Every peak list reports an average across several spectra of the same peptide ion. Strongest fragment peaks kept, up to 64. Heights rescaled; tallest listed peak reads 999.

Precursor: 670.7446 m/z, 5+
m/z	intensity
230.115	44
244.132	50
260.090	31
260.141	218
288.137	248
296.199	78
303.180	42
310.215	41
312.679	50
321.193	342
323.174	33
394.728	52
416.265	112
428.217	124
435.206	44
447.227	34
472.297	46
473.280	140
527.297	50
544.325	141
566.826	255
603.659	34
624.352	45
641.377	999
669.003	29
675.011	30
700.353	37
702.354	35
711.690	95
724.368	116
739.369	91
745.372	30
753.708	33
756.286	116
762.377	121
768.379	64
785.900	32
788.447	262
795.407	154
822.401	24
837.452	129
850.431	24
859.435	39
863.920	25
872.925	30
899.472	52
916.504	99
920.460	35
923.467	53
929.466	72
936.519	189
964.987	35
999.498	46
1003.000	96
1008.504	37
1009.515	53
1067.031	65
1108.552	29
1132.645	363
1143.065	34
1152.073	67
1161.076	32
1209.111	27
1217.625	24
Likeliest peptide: TWFAADKTGFHMLHTLFQTSLQFPQIQR
Conf.: 0.99
Elemental formula: C156H229N41O40S | Backbone bonds with an ion: 15 of 27 | Organism: Escherichia coli
Peak labels:
  303.18 y2+
  416.27 y3+
  544.33 y4+
  641.38 y5+
  321.19 y5++
  788.45 y6+
  394.73 y6++
  916.50 y7+
  288.14 b2+
  435.21 b3+
  822.40 b14++
  872.93 b15++
  929.47 b16++
  1003.00 b17++
  669.00 b17+++
  1067.03 b18++
  711.69 b18+++
  745.37 b19+++
  1161.08 b20++
  527.30 y4-NH3+
  624.35 y5-NH3+
  312.68 y5-NH3++
  899.47 y7-NH3+
  863.92 b15-H2O++
  920.46 b16-H2O++
  1152.07 b20-H2O++
  1209.11 b21-NH3++
  260.14 a2+
  230.12 QT internal
  244.13 DK internal

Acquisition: The analysed material came from Escherichia coli. Note that fragmentation was by HCD.